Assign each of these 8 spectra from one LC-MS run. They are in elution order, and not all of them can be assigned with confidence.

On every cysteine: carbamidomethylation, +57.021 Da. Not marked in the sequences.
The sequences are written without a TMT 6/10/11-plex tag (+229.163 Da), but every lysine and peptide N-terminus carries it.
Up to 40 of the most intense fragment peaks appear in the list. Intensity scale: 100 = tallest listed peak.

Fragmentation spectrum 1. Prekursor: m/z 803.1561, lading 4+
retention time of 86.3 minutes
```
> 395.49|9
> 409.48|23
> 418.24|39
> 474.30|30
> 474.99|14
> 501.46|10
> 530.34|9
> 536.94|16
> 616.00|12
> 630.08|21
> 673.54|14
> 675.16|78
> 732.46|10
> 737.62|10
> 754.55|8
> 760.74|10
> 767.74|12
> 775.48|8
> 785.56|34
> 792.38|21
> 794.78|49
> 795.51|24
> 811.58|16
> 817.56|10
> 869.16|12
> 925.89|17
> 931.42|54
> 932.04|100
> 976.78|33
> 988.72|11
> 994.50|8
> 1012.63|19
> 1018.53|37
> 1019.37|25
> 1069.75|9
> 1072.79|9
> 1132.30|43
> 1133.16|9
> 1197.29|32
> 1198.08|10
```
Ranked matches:
1. KTEPSAWSQDTGDANTN[Deamidated]GKDWGR [probable, 90%]
Error: -1.3 ppm
Bonds covered: 12 of 22
Species: Homo sapiens
Observed mass: 3208.595 Da
Stretches of unproven order: K1-E3, P4-S5, T11-G12, A14-N17, G18-D20, W21-G22
Assigned peaks: 409.48: b_3(2+); 418.24: y_3; 474.30: y_6(2+); 501.46: b_5(2+); 536.94: b_6(2+); 630.08: b_7(2+); 673.54: b_8(2+); 675.16: y_10(2+); 732.46: y_11(2+); 737.62: b_9(2+); 794.78: b_10(2+); 811.58: y_13(2+); 817.56: b_3; 869.16: y_14(2+); 931.42: b_13(2+); 976.78: y_16(2+); 1012.63: b_22(3+); 1069.75: y_17(2+); 1072.79: b_6; 1132.30: b_17(2+); 1197.29: y_20(2+)

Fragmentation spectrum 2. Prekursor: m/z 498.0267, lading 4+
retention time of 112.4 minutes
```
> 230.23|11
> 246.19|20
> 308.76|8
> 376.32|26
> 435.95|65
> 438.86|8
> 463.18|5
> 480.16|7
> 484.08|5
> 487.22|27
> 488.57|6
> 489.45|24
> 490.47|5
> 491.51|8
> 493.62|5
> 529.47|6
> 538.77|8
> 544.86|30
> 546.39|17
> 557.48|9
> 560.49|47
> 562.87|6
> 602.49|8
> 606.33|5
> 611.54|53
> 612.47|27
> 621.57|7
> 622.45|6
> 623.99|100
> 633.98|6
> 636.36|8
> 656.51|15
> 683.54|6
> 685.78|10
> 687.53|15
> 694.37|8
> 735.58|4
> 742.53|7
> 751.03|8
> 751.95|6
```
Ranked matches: no peptide assigned
Observed mass: 1988.078 Da

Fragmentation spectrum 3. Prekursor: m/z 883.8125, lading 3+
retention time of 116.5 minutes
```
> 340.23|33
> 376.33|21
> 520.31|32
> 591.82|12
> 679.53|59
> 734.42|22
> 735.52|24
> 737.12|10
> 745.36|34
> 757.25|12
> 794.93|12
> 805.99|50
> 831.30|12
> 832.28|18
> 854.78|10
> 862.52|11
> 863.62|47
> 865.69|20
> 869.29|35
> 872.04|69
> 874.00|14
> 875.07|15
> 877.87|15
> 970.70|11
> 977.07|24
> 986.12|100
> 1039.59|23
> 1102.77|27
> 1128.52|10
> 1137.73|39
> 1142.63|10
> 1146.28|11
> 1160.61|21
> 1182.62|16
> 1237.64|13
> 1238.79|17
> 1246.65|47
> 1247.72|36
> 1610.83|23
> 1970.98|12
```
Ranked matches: none found
Observed mass: 2648.416 Da

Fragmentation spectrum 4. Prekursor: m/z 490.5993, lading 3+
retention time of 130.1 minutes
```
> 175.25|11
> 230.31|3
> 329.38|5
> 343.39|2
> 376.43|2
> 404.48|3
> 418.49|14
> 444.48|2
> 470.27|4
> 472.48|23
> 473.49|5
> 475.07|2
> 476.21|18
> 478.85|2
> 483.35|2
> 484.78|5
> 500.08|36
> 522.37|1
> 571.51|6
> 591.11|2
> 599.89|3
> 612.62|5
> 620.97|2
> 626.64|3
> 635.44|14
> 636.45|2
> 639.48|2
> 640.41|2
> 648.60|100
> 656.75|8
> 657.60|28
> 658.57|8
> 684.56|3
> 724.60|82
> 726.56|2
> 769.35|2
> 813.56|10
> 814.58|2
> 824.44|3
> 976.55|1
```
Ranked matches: not identified
Observed mass: 1468.776 Da

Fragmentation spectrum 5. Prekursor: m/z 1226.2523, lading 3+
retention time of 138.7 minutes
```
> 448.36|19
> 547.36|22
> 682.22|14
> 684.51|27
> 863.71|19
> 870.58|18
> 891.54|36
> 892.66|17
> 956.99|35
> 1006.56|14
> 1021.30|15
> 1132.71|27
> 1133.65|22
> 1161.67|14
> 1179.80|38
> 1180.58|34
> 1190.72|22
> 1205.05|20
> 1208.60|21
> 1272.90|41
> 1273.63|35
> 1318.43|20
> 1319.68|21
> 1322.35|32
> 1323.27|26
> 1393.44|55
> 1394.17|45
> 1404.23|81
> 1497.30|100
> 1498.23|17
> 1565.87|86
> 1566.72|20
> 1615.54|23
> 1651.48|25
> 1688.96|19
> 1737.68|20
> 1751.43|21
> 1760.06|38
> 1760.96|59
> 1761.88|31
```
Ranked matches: unknown
Observed mass: 3675.735 Da

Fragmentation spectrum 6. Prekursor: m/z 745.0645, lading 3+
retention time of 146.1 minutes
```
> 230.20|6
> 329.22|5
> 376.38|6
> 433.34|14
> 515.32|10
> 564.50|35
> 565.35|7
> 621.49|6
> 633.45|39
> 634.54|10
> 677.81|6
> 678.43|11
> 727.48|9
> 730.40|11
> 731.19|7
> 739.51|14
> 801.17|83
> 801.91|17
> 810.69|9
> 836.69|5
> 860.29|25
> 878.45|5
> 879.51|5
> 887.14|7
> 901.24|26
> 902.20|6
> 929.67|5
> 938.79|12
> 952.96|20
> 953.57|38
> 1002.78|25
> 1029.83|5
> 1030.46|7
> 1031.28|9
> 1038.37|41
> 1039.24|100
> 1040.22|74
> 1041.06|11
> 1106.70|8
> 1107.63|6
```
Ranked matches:
1. VGEVTYVELLMDAEGK, carrying a sodium ion in place of a proton (+21.982 Da) at an undetermined site [probable, 90%]
Species: Homo sapiens
Observed mass: 2232.172 Da
Assigned peaks: 329.22: b_1; 376.38: y_1; 433.34: y_2; 515.32: b_3; 564.50: y_8(2+); 633.45: y_4; 634.54: y_4 isotope; 678.43: y_10(2+); 801.17: b_12(2+); 810.69: y_12(2+); 836.69: b_13(2+); 860.29: y_13(2+); 878.45: b_6; 901.24: b_14(2+); 929.67: b_15(2+); 952.96: y_15(2+); 1106.70: b_8; 1107.63: b_8 isotope

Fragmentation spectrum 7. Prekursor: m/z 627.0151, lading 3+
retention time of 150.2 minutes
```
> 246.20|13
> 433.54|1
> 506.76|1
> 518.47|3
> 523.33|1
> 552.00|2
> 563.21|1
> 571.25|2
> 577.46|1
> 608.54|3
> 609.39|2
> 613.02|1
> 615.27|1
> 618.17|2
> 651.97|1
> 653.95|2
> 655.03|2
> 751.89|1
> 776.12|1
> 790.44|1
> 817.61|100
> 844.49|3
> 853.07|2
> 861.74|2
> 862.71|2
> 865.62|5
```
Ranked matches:
1. VIEASDVVLEVLDAR plus a sodium ion in place of a proton (+21.982 Da), site not determined [possible, 40%]
Observed mass: 1878.023 Da
Assigned peaks: 246.20: y_2; 518.47: y_9(2+); 571.25: b_3; 817.61: b_13(2+); 844.49: b_6; 853.07: b_14(2+)

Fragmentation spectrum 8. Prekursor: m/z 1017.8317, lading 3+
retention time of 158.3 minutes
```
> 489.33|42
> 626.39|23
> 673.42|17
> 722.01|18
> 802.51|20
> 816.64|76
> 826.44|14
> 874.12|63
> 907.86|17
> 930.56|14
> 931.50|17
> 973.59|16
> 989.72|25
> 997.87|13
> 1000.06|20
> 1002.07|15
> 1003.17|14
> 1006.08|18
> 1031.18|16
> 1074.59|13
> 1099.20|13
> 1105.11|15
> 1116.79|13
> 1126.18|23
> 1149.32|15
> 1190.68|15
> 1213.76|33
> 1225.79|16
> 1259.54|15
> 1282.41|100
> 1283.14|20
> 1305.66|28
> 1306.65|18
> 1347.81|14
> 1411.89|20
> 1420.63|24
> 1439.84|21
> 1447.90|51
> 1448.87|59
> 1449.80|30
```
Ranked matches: unknown
Observed mass: 3050.473 Da

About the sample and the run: Biological source: Homo sapiens. The proteins underwent trypsin digestion. Instrument = Orbitrap Fusion Lumos; fragmentation = CID. Fragment masses are of low resolution, good to about 0.5 m/z.